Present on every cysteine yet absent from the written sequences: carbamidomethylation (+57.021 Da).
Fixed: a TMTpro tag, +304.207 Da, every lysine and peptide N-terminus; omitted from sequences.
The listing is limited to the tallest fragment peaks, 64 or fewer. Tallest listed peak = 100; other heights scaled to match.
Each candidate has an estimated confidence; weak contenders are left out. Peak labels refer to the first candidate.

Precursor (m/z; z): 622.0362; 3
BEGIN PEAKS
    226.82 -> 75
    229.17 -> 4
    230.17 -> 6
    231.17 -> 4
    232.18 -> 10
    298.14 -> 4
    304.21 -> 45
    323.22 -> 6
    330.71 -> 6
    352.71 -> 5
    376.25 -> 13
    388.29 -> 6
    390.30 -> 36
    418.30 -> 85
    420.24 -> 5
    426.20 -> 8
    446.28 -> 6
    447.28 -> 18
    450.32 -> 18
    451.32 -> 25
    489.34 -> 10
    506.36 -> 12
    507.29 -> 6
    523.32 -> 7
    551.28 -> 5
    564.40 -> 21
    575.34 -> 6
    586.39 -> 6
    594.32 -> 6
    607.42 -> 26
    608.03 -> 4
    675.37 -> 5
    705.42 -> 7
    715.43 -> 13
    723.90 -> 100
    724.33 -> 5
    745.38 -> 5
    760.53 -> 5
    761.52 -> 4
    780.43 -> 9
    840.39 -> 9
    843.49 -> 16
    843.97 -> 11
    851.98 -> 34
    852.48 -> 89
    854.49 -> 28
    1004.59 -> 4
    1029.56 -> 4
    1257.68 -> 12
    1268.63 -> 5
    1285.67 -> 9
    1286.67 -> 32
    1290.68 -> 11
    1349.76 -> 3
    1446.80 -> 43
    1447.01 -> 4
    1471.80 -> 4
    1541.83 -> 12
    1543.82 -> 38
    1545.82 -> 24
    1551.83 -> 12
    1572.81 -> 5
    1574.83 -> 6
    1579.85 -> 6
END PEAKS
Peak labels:
607.42: y2+
304.21: y2++
575.34: y6++
1349.76: y8+
675.37: y8++
1446.80: y9+
723.90: y9++
418.30: b1+
586.39: b3+
715.43: b4+
843.49: b5+
1029.56: b6+
1257.68: b8+
705.42: y3-NH3+
1004.59: y5-NH3+
390.30: a1+
298.14: PAE internal
426.20: PAEQ internal
Interpretation: IPAEQWLDKR
Confidence: almost certain
Alternative assignments: none in contention
Mods: only the fixed ones | Formula: C73[13C]14H140N18[15N]4O22 | Mass error: +0.2 ppm | Explained intensity: 40% | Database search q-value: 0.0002 | Neutral mass: 1863.087 Da | Stretches of unproven order: L7-D8, K9-R10

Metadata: The protease here was trypsin. Instrument: Orbitrap Fusion Lumos.